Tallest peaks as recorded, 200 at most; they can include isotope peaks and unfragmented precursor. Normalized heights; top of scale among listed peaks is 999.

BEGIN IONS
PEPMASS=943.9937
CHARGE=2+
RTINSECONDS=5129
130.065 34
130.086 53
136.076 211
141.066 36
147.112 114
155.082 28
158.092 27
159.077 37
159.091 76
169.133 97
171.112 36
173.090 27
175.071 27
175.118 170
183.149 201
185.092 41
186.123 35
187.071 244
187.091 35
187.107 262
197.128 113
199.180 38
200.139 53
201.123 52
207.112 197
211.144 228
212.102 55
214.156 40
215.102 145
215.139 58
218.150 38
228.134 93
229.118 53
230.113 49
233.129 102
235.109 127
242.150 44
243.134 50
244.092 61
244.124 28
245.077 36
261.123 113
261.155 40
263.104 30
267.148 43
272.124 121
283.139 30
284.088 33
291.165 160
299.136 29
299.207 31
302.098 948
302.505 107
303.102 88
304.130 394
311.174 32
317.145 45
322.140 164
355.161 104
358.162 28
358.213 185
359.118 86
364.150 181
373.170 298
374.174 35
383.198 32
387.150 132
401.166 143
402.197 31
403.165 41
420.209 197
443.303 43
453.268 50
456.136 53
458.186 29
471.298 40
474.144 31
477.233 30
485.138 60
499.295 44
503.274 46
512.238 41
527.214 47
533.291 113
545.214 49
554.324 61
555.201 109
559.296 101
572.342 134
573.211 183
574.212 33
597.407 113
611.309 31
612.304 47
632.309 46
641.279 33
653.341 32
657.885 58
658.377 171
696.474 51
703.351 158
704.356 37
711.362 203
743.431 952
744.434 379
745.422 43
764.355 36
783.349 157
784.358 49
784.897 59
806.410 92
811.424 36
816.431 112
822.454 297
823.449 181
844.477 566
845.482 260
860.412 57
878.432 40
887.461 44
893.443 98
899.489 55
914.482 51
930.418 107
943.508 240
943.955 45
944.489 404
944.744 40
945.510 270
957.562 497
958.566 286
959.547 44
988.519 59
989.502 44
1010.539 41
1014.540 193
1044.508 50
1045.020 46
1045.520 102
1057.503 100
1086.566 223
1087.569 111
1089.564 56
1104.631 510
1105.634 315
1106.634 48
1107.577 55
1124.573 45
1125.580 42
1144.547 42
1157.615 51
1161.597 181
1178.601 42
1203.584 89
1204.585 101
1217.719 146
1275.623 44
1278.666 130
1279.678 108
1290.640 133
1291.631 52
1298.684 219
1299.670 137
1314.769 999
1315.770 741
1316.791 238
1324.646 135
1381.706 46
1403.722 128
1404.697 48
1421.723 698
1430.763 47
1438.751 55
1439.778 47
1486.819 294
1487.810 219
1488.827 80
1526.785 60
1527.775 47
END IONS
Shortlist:
1. GEDVGDPLFLTPLIESGK (confident, 99%)
PTMs: none; Molecular formula: C85H135N19O29; Calculated mass: 1885.9673 Da; Share of listed intensity explained: 50%; Bond coverage: 14 of 17; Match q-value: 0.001; Source protein: Carboxypeptidase (100119114, A0A7M7LNG0); Order taken from the database: G1-E2, P12-L13, S16-G17
Identified fragments: 1314.77 -> y12+; 743.43 -> y7+; 302.10 -> b3+; 1315.77 -> y12+ 13C; 844.48 -> y8+; 1104.63 -> y10+; 957.56 -> y9+; 744.43 -> y7+ 13C; 1105.63 -> y10+ 13C; 373.17 -> a4+; 1486.82 -> y14+; 958.57 -> y9+ 13C; 187.11 -> y2-NH3+; 845.48 -> y8+ 13C; 187.07 -> b2+; 211.14 -> int. PL; 1487.81 -> y14+ 13C; 183.15 -> int. PL-CO; 420.21 -> y4+; 358.21 -> int. PLF; 573.21 -> b6+; 291.17 -> y3+; 783.35 -> b8+; 1217.72 -> y11+; 215.10 -> int. DV; 401.17 -> b4+; 572.34 -> int. PLFLT; 387.15 -> int. DVGD; 272.12 -> int. DVG; 147.11 -> y1+; 197.13 -> int. LT-H2O; 533.29 -> y5+; 555.20 -> b6-H2O+; 930.42 -> b9+; 303.10 -> b3+ 13C; 657.89 -> y12++; 215.14 -> int. LT; 130.09 -> y1-NH3+; 243.13 -> int. IE; 453.27 -> int. PLIE; 784.36 -> b8+ 13C; 1106.63 -> y10+ 13C2; 1144.55 -> b11+; 471.30 -> int. PLFL; 159.08 -> a2+; 245.08 -> int. ED; 374.17 -> a4+ 13C; 186.12 -> y2-H2O+; 284.09 -> b3-H2O+; 574.21 -> b6+ 13C; 402.20 -> y4-H2O+; 458.19 -> b5+

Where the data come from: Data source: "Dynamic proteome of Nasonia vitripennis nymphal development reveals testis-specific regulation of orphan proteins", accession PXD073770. Species of origin: Nasonia vitripennis. Cleavage enzyme: trypsin. Instrument = Q Exactive HF.